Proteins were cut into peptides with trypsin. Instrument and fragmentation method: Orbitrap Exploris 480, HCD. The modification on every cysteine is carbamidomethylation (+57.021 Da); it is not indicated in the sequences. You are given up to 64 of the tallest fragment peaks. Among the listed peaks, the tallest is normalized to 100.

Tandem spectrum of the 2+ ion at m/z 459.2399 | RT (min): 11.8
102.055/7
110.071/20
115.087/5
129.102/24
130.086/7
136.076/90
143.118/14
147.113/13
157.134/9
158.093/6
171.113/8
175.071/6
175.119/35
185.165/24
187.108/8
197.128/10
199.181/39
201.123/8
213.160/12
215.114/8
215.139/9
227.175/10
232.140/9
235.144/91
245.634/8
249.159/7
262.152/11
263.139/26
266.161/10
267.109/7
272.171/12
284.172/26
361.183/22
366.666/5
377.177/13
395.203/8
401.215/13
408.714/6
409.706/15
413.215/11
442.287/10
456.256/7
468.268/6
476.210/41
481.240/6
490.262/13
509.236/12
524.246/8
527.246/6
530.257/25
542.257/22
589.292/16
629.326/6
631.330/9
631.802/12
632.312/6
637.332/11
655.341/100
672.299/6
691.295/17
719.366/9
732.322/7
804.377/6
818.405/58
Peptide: VYLEEHK (prob. 99%)
Mods: none; Elemental formula: C42H64N10O13; Mass error: -0.2 ppm; Cleavages seen: 6 of 6; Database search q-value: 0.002
Annotation:
102.055/7 immonium E
110.071/20 immonium H
115.087/5 none
129.102/24 y1-H2O
130.086/7 y1-NH3
136.076/90 immonium Y
143.118/14 none
147.113/13 y1
157.134/9 none
158.093/6 none
171.113/8 none
175.071/6 none
175.119/35 none
185.165/24 none
187.108/8 none
197.128/10 none
199.181/39 none
201.123/8 none
213.160/12 none
215.114/8 none
215.139/9 none
227.175/10 none
232.140/9 none
235.144/91 a2
245.634/8 none
249.159/7 none
262.152/11 none
263.139/26 b2
266.161/10 y2-H2O
267.109/7 EH internal
272.171/12 none
284.172/26 y2
361.183/22 none
366.666/5 none
377.177/13 none
395.203/8 y3-H2O
401.215/13 none
408.714/6 none
409.706/15 y6²⁺
413.215/11 y3
442.287/10 none
456.256/7 none
468.268/6 none
476.210/41 none
481.240/6 none
490.262/13 none
509.236/12 LEEH internal
524.246/8 y4-H2O
527.246/6 none
530.257/25 none
542.257/22 y4
589.292/16 none
629.326/6 none
631.330/9 none
631.802/12 none
632.312/6 none
637.332/11 y5-H2O
655.341/100 y5
672.299/6 none
691.295/17 none
719.366/9 none
732.322/7 none
804.377/6 none
818.405/58 y6